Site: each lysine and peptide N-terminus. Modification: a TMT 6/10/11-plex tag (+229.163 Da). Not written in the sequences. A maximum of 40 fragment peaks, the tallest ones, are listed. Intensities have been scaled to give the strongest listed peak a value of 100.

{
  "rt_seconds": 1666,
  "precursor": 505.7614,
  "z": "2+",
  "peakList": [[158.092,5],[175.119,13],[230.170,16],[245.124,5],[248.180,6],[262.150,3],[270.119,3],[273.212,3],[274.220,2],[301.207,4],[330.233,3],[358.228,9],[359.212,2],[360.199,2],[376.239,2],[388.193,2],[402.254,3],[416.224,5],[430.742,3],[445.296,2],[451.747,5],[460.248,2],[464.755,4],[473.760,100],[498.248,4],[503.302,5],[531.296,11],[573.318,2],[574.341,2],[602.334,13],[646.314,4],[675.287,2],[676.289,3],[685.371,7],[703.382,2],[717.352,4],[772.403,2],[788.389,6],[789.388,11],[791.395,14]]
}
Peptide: ATEAM(ox)SR
Assignment confidence: firm, 99%
Molecular formula: C37[13C]4H72N11[15N]O15S | Mass error: +1.7 ppm | Intensity explained: 68% | Cleavages seen: 6 of 6 | Source protein: Junctophilin (jp, Q966S5) | Location: 982-988 | Taxon: Drosophila melanogaster | Precursor neutral mass: 1009.508 Da
Fragment assignments:
m/z 175.119: y1
m/z 262.150: y2
m/z 301.207: b1
m/z 402.254: b2
m/z 531.296: b3
m/z 602.334: b4
m/z 158.092: y1-NH3
m/z 245.124: y2-NH3
m/z 416.224: y4-CH4SO
m/z 646.314: y6-CH4SO
m/z 685.371: b5-CH4SO
m/z 772.403: b6-CH4SO
m/z 273.212: a1
m/z 503.302: a3
m/z 574.341: a4
m/z 473.760: precursor-CH4SO 2+
m/z 230.170: intact tag

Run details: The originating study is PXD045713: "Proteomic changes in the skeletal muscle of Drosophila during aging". Source species: Drosophila melanogaster. The protein sample was treated with trypsin for digestion. Which instrument and fragmentation? Orbitrap Fusion and HCD.